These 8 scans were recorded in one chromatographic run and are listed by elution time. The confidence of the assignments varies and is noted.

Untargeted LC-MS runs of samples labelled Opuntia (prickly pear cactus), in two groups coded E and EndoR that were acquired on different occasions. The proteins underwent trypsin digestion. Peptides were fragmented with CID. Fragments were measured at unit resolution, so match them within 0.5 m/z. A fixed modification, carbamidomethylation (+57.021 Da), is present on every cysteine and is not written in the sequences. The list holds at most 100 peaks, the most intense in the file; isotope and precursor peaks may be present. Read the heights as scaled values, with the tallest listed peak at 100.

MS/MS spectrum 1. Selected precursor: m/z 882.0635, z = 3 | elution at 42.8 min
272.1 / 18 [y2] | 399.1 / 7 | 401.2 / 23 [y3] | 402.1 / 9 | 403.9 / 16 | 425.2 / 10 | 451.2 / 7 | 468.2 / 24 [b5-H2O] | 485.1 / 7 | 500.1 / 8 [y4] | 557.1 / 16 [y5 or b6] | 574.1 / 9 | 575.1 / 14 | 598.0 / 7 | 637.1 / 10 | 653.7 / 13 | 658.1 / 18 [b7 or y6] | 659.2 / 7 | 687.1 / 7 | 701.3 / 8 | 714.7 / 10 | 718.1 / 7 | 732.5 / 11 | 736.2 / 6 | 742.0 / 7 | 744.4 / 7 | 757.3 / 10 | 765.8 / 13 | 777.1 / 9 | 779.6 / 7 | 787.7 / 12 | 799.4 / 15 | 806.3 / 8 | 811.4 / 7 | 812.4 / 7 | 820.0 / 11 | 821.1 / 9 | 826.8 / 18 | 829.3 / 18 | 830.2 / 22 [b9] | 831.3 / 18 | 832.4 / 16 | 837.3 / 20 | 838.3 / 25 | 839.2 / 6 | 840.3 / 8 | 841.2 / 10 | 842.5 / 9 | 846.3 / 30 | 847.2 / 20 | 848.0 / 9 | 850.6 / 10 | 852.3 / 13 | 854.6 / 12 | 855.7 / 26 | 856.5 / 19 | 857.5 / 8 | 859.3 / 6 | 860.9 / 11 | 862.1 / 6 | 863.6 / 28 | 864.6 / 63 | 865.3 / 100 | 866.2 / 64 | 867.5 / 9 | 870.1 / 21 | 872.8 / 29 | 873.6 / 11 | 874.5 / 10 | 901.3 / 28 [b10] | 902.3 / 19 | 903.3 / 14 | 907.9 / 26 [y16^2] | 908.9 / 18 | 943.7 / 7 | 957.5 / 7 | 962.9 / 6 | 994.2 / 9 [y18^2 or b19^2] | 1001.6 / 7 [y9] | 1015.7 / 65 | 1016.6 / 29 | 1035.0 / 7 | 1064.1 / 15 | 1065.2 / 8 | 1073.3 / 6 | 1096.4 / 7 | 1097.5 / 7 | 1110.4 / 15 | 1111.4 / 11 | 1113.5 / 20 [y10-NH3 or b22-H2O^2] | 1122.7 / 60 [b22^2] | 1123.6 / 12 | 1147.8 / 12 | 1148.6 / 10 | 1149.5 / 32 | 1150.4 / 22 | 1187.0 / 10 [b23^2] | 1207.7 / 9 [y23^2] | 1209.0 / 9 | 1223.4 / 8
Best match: TEPSAATTAAPEEEEEVDETGVEPR (confidence 0.99)
Explained intensity: 19%; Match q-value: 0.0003; Order not fixed by the main ion series: T1-E2, P3-A9, P11-E16, V17-G21, P24-R25

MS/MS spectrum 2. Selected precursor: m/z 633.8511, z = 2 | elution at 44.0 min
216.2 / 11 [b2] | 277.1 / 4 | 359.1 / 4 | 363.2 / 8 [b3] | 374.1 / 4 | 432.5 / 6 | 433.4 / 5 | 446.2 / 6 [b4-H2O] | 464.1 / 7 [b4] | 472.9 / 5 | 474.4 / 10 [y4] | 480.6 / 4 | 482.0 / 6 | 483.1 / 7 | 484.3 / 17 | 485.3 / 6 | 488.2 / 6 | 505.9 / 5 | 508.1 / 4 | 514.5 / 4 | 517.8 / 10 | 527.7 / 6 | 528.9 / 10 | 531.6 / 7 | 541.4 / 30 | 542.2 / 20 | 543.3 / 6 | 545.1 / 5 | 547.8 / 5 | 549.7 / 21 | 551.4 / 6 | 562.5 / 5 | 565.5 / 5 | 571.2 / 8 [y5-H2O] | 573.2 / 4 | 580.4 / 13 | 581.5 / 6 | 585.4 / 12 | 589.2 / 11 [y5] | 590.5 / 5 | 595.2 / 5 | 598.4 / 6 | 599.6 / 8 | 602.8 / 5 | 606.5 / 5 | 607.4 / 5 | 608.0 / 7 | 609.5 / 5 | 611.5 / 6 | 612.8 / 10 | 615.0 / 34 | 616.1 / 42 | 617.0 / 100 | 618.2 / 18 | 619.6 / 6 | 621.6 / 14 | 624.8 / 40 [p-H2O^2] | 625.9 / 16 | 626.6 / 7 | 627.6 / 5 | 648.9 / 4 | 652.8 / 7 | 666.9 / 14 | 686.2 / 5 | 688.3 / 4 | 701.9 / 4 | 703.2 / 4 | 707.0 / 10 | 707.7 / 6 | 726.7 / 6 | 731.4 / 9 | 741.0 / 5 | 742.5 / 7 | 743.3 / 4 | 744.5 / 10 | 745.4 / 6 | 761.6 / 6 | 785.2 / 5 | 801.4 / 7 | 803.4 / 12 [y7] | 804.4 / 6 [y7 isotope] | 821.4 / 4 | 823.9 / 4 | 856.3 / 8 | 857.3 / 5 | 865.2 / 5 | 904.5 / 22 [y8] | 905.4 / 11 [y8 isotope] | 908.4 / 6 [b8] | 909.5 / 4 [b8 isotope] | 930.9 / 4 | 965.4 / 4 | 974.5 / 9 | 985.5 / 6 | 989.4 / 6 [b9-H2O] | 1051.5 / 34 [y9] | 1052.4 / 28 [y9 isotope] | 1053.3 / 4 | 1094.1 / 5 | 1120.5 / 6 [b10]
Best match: SKFTTIDDVLK (confidence 0.99)
Explained intensity: 24%; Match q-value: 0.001; Order not fixed by the main ion series: S1-K2, T5-I6, V9-L10

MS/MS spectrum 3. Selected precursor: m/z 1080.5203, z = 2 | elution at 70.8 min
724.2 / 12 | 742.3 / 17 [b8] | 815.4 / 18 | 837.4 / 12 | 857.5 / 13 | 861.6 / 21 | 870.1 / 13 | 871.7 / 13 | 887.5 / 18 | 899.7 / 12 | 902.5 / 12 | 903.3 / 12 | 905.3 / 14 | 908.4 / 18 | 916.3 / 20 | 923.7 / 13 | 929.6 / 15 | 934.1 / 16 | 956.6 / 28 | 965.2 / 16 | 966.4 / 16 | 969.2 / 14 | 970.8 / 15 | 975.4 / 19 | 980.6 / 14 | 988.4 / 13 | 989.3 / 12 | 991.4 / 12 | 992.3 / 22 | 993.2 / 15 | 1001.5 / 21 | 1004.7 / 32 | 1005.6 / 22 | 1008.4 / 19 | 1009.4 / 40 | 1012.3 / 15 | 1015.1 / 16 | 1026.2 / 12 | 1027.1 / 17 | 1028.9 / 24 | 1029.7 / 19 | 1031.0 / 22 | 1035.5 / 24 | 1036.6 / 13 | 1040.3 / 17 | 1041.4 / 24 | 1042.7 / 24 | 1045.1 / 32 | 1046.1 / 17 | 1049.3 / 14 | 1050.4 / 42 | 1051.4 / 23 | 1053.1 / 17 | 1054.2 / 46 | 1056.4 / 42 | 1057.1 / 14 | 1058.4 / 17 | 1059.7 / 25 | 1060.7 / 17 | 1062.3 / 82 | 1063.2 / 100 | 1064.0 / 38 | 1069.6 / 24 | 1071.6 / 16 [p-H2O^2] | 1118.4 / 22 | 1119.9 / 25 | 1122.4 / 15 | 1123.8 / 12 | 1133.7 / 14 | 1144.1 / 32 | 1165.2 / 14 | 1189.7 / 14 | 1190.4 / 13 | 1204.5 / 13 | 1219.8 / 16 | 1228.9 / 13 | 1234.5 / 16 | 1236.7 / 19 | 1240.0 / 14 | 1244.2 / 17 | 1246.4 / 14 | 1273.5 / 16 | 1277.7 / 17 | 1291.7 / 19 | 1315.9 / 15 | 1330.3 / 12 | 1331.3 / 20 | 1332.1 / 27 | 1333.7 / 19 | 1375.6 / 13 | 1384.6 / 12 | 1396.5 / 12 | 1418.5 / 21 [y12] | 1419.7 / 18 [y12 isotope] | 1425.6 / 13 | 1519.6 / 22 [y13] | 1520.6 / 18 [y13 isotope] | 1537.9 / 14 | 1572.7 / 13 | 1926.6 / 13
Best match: GLAQEAATSSYFNMDNLISK (confidence 0.55) / ASPADASASASAPAAAASRSEGTR (confidence 0.05) / other (confidence 0.40)
The fragments do not clearly separate these candidates.

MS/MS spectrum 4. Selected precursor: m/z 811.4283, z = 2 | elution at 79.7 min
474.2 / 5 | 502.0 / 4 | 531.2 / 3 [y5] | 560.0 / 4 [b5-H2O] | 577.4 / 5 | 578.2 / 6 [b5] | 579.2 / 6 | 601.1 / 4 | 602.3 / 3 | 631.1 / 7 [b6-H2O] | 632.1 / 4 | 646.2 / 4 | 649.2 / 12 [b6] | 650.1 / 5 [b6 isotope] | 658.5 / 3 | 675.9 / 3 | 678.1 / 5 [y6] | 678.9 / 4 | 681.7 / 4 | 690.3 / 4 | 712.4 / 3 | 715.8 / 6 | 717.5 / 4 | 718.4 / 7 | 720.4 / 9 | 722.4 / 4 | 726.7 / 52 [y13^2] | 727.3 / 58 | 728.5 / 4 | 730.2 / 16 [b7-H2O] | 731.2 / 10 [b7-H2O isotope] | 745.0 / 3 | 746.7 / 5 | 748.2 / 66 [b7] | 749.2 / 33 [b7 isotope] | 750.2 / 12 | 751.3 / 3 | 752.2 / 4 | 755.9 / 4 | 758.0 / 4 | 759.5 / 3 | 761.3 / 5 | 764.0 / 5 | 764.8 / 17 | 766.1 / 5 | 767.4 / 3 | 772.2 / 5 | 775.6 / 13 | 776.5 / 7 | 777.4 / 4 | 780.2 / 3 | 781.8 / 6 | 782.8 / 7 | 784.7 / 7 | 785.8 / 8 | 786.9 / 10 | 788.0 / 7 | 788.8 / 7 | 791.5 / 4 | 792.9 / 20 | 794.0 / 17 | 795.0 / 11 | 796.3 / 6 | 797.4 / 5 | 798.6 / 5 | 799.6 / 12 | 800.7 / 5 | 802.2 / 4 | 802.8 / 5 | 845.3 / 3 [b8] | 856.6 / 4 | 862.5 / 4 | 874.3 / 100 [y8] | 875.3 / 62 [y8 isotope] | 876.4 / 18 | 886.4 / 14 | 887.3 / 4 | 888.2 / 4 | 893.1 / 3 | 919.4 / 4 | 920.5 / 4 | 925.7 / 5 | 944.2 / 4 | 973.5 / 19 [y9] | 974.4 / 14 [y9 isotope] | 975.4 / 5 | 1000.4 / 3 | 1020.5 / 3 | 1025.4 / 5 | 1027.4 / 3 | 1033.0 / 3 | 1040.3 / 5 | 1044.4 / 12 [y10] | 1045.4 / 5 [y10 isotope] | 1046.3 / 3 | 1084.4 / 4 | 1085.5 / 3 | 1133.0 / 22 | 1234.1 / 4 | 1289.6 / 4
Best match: GLYDEAVPVFDVLGK (confidence 0.99)
Explained intensity: 45%; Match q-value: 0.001; Order not fixed by the main ion series: G1-L2, Y3-E5, D11-K15

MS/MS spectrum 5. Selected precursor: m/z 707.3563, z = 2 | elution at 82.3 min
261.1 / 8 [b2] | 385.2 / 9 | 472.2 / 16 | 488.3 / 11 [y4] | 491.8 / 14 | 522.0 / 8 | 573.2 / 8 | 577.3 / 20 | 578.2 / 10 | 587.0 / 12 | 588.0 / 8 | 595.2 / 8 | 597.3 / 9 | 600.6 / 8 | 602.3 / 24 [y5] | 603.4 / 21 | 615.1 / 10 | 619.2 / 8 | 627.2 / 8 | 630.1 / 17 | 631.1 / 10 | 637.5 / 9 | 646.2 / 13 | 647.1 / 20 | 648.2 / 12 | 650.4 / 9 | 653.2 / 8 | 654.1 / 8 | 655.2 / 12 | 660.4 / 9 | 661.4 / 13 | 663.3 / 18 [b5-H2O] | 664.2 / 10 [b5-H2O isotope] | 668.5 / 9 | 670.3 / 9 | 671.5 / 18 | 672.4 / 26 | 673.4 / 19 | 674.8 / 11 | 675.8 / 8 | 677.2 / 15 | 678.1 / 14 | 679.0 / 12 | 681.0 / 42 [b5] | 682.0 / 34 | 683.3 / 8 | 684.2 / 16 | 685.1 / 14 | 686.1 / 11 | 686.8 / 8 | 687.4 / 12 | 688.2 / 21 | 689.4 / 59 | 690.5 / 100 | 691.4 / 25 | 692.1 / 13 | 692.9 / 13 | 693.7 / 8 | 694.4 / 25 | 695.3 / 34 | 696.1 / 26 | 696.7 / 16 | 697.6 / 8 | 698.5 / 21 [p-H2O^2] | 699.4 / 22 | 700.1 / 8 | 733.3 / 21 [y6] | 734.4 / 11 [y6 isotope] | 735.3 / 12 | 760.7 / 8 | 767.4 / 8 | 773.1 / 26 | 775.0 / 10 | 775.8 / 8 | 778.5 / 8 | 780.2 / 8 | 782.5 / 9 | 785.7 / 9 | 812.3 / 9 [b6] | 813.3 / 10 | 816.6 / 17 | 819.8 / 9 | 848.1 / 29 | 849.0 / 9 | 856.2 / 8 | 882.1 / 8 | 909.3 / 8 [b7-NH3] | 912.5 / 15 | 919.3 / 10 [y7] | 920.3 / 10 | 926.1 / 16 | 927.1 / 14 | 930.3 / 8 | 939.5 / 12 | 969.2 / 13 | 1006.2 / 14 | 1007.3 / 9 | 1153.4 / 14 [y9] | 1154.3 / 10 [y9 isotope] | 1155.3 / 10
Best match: IFFSWMNPLMK (confidence 0.90)
Explained intensity: 15%; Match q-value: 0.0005; Order not fixed by the main ion series: I1-F2, F3-S4, P8-K11

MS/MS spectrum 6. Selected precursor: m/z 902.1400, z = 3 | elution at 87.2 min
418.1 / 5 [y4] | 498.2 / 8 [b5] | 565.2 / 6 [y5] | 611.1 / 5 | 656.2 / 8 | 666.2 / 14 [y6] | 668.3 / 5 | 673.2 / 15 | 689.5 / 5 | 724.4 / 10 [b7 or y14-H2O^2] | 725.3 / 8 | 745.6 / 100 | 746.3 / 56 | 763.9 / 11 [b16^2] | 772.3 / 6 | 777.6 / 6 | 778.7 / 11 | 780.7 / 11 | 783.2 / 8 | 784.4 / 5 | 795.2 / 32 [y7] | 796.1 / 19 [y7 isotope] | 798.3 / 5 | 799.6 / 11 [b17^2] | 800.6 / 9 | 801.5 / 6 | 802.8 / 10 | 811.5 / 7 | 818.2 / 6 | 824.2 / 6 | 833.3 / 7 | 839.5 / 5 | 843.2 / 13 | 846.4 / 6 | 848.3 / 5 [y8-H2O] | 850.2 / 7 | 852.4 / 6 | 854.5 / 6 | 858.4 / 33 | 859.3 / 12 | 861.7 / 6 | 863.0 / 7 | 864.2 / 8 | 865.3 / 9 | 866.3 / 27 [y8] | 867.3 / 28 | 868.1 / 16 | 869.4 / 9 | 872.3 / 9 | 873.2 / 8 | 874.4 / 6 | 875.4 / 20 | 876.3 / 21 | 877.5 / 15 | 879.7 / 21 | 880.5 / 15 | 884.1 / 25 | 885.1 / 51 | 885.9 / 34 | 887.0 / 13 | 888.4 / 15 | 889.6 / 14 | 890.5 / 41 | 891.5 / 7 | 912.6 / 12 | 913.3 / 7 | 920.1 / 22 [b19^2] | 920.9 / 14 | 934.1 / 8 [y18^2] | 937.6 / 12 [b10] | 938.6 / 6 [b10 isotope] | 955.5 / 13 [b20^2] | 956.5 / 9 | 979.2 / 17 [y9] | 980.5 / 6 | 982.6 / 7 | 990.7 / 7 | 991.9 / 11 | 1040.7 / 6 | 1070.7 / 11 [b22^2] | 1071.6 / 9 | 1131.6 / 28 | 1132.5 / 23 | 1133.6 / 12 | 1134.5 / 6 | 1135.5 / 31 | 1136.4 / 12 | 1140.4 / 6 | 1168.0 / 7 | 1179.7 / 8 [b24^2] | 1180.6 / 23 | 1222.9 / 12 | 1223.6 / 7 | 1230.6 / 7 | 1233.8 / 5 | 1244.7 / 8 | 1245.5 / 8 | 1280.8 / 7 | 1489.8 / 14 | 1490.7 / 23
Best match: LDGLVIIGGVTSNTDAAQLAETFAEAK (confidence 0.90)
Explained intensity: 18%; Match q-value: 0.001; Order not fixed by the main ion series: L1-V5, I6-G9, T11-A16, E25-K27

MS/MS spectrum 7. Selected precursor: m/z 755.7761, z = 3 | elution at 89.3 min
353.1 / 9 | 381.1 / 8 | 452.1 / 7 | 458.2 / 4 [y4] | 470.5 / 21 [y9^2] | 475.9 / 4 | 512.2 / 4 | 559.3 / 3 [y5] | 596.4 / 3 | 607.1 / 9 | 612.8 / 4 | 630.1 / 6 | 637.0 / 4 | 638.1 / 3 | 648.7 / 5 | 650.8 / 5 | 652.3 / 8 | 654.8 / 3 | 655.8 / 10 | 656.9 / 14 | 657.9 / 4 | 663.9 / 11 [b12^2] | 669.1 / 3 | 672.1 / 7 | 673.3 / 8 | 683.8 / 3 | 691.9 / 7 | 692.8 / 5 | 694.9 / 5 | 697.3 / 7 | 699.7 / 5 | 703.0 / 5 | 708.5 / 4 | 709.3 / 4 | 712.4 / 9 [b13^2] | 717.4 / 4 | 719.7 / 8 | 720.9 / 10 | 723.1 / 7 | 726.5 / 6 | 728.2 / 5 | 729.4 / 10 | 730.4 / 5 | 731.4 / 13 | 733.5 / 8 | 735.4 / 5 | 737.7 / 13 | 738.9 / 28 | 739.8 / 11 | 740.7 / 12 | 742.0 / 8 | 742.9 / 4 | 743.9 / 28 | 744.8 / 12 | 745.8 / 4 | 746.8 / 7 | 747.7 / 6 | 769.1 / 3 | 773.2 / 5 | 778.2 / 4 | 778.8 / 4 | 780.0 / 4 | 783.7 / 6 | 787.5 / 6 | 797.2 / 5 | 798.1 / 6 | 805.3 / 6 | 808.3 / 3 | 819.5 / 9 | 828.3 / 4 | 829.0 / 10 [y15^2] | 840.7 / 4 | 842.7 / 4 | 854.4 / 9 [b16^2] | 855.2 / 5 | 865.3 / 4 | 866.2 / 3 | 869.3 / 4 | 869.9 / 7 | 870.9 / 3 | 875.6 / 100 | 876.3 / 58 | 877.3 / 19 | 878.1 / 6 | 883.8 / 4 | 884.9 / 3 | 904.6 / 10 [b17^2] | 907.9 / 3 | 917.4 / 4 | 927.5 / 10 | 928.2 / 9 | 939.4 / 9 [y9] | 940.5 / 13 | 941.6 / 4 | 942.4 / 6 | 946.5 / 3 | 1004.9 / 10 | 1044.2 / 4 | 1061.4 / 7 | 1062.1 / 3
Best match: GVILEPQTFEVIPGLLTPTLK (confidence 0.90)
Explained intensity: 10%; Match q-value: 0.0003; Order not fixed by the main ion series: G1-P6, Q7-I12, G14-L16, P18-K21

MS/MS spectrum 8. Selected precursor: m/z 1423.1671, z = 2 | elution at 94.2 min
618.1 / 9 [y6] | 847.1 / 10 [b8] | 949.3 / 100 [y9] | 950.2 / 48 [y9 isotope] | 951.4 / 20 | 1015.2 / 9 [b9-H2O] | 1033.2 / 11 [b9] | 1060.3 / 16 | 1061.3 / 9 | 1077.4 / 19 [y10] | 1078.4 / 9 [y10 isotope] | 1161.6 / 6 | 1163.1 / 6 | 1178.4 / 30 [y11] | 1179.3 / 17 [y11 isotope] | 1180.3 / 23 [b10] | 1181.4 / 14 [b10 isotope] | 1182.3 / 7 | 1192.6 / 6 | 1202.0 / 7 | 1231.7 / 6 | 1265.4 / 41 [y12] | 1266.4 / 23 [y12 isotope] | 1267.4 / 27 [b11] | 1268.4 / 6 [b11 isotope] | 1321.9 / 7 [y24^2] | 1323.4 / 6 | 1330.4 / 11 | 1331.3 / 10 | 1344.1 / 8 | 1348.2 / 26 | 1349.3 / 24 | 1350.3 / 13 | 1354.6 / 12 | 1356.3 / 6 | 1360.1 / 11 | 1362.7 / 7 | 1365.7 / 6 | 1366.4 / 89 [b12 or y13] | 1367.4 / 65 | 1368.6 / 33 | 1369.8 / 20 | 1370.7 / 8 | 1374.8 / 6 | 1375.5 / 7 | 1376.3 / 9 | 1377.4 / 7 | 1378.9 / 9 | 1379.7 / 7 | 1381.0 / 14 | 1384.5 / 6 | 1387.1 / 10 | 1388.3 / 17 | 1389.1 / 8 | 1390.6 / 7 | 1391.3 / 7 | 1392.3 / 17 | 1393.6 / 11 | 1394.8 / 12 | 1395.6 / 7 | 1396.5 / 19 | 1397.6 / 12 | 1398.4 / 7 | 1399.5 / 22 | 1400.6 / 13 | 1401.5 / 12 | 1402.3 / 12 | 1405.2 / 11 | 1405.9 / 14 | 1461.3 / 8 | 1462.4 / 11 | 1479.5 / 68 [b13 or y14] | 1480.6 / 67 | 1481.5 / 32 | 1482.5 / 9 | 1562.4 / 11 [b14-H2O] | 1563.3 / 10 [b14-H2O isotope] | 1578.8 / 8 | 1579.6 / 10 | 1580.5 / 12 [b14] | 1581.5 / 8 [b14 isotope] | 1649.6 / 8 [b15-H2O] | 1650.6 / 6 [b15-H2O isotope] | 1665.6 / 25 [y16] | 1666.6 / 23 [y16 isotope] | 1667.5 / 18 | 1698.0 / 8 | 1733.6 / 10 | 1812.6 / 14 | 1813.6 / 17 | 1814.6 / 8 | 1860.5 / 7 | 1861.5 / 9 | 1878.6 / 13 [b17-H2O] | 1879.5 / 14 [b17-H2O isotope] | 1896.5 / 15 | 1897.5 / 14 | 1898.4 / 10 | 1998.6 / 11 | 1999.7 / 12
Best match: MADDDGLEWFSVITSTQPSFTELAGK (confidence 0.90)
Explained intensity: 43%; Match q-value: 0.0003; Order not fixed by the main ion series: M1-A2, D3-E8, V12-T14, P18-F20, T21-K26